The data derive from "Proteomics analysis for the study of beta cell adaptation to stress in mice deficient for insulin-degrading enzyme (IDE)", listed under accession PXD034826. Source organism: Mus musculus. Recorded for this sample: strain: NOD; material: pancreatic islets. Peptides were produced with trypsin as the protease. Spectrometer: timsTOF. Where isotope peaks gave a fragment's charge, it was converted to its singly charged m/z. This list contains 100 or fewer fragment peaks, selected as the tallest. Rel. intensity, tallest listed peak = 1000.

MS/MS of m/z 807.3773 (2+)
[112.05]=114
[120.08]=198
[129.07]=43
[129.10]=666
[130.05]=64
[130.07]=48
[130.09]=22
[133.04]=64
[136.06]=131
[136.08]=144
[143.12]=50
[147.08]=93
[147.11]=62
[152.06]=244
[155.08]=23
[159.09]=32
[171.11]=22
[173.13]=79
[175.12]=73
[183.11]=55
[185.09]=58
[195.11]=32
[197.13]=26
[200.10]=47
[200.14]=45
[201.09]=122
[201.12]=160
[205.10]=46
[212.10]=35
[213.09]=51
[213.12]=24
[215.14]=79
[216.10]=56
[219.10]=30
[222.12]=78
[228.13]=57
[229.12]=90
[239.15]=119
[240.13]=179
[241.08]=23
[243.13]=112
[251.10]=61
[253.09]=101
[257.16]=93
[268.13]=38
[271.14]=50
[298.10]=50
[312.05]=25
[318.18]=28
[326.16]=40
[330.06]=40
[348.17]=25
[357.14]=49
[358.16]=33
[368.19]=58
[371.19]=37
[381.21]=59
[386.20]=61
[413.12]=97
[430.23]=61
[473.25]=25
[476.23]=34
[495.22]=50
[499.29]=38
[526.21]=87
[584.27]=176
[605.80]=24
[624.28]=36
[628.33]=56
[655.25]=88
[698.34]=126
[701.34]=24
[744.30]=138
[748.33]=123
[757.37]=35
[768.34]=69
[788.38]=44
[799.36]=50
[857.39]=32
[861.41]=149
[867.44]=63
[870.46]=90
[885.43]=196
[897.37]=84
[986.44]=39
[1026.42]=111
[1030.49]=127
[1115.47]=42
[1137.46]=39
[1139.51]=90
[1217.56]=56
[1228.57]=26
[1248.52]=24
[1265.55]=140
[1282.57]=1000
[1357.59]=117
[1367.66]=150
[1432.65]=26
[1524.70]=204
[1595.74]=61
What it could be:
#1 KQELEEIC(cam)HDLEA (0.99)
Mods: carbamidomethylation on C8; Elemental formula: C67H108N18O26S; Calculated mass: 1612.7403 Da; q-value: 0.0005; Taxon: Mus musculus; Neutral mass: 1612.740 Da; Termini: one end was not made by the enzyme
Fragment matches:
219.10 y2 +EA
584.27 y5 +HDL
744.30 y6 +C(cam)
857.39 y7 +I
1115.47 y9 +EE
1228.57 y10 +L
1357.59 y11 +E
257.16 b2 +KQ
386.20 b3 +E
499.29 b4 +L
628.33 b5 +E
757.37 b6 +E
870.46 b7 +I
1030.49 b8 +C(cam)
1282.57 b10 +HD
698.34 b11²⁺ +L
1524.70 b12 +E
201.09 y2-H2O
239.15 b2-H2O
240.13 b2-NH3
368.19 b3-H2O
1265.55 b10-NH3
358.16 int(DLE)
371.19 int(QEL)
413.12 int(C(cam)HD)
495.22 int(HDLE)
526.21 int(IC(cam)HD)
133.04 immonium C(cam)